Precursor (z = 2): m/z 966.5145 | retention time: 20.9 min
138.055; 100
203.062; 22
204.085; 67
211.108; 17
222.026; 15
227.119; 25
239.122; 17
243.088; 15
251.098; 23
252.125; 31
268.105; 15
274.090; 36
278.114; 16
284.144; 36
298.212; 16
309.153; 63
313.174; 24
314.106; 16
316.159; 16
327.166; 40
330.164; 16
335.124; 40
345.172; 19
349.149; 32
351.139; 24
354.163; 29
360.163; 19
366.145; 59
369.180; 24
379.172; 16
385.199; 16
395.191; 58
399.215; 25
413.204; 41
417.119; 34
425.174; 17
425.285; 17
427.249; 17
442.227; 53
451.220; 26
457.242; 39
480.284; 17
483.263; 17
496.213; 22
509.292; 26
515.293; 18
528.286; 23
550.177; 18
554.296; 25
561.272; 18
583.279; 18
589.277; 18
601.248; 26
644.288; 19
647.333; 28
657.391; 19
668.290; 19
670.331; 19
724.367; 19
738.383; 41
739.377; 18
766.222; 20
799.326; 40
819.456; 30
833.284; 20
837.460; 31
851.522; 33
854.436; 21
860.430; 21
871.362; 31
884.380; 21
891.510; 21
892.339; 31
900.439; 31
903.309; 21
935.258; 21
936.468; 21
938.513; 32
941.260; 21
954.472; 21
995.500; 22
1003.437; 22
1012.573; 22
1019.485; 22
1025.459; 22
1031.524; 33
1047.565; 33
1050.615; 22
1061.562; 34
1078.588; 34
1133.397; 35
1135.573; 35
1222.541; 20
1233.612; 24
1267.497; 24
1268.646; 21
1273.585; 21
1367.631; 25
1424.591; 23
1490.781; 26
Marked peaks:
345.172 y(3) +TQP
670.331 y(6) +VEP
854.436 y(8) +PS
442.227 b(5)
738.383 b(8) +QPA
837.460 b(9) +V
1078.588 b(11) +LQ
1490.781 b(15)
327.166 y(3)-H2O
739.377 y(7)-H2O
819.456 b(9)-H2O
1061.562 b(11)-NH3
Best candidate: LPGSSQPAVLQPSVEPTQP, very likely
Formula: C85H138N22O29 | Calculated mass: 1931.0000 Da | Explained intensity: 14% | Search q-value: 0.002 | Source protein: Secretory carrier-associated membrane protein 2 (SCAMP2, O15127) | Measured neutral mass: 1931.014 Da | Order not fixed by the main ion series: L1-S5, Q6-A8, L10-Q11, P12-S13, V14-E15, T17-P19

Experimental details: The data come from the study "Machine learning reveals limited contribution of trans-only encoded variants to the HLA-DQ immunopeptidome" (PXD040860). Sample: Homo sapiens. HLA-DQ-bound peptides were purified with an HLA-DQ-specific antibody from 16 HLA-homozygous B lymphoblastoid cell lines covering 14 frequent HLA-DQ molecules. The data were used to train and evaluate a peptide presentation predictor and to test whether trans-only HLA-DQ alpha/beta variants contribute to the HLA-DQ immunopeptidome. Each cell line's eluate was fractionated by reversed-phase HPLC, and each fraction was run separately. The sample: run type: fraction series; strain: IHW09013; material: HLA-homozygous B lymphoblastoid cells; medium: RPMI with 15% fetal bovine serum and sodium pyruvate; extract: HLA-DQ-bound peptides (SPVL3 antibody affinity eluate); fraction: RP-HPLC fraction 21. Take into account that no protease digestion was applied to these peptides. Note that the instrument was TripleTOF 5600.